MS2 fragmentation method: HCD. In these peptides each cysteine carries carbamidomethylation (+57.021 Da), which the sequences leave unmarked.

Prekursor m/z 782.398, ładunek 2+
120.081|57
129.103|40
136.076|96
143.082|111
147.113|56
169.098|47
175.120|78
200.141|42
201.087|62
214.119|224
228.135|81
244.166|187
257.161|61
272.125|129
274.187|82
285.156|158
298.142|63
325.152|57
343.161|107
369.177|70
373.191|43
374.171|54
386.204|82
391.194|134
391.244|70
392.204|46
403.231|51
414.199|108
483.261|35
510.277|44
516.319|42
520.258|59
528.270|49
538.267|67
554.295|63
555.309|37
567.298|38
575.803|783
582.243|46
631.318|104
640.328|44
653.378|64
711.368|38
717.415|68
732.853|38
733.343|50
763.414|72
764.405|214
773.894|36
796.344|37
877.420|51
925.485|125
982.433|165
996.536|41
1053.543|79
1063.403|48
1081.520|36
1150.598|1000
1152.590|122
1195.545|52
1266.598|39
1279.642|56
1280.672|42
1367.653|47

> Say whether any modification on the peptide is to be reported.
The answer is no.

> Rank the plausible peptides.
  AAAAEPGAGSQHLEVR: secure

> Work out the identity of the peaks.
175.120 y1, 274.187 y2, 403.231 y3, 516.319 y4, 653.378 y5, 925.485 y8, 996.536 y9, 1053.543 y10, 1150.598 y11, 575.803 y11^2, 1279.642 y12, 640.328 y12^2, 711.368 y14^2, 143.082 b2, 214.119 b3, 285.156 b4, 414.199 b5, 257.161 y2-NH3, 386.204 y3-NH3, 763.414 y6-H2O, 764.405 y6-NH3, 567.298 y11-NH3^2, 631.318 y12-H2O^2, 773.894 p-NH3^2, 201.087 int AE, 272.125 int AAE, 298.142 int AEP, 343.161 int AAAE, 369.177 int AAEP